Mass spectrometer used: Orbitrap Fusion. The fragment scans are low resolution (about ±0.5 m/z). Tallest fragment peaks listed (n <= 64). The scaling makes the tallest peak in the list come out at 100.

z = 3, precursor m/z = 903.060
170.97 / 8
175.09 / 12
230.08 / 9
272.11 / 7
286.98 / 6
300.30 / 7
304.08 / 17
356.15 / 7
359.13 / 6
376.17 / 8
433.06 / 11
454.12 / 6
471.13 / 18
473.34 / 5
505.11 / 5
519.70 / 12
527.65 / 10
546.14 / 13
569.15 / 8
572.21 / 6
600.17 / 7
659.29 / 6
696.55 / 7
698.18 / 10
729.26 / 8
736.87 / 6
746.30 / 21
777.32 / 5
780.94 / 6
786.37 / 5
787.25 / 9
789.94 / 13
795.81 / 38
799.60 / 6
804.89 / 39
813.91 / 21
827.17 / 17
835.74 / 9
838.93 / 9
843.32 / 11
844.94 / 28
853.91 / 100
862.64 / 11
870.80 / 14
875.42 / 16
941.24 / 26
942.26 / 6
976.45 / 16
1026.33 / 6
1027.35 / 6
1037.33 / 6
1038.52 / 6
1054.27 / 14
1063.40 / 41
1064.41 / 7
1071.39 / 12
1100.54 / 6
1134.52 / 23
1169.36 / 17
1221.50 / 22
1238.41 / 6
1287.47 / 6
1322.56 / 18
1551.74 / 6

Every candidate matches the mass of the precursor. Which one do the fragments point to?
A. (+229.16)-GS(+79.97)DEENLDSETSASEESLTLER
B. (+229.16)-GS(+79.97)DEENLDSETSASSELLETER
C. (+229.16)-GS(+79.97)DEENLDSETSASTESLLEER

Option C: (+229.16)-GS(+79.97)DEENLDSETSASTESLLEER. b and y ions matched to peaks: 15 for A, 15 for B and 20 for C.

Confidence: 99%
Assigned peaks:
ion	m/z
y1	175.09
y2	304.08
y3	433.06
y4	546.14
y5	659.29
y6	746.30
y7	875.42
y8	976.45
y9	1063.40
y10	1134.52
y11	1221.50
y12	1322.56
b2	454.12
b3	569.15
b4	698.18
b5	827.17
b6	941.24
b7	1054.27
b7++	527.65
b8	1169.36
b12++	787.25
b2-H3PO4	356.15
b3-H3PO4	471.13
b4-H3PO4	600.17
b6-H3PO4	843.32
b7-NH3	1037.33
b8-H3PO4	1071.39
b9-H2O	1238.41
b10-H3PO4	1287.47
b13-H2O++	813.91
a7	1026.33
b5-H3PO4 or y6-NH3	729.26
p-H3PO4+++	870.80
b6 iso1	942.26
y9 iso1	1064.41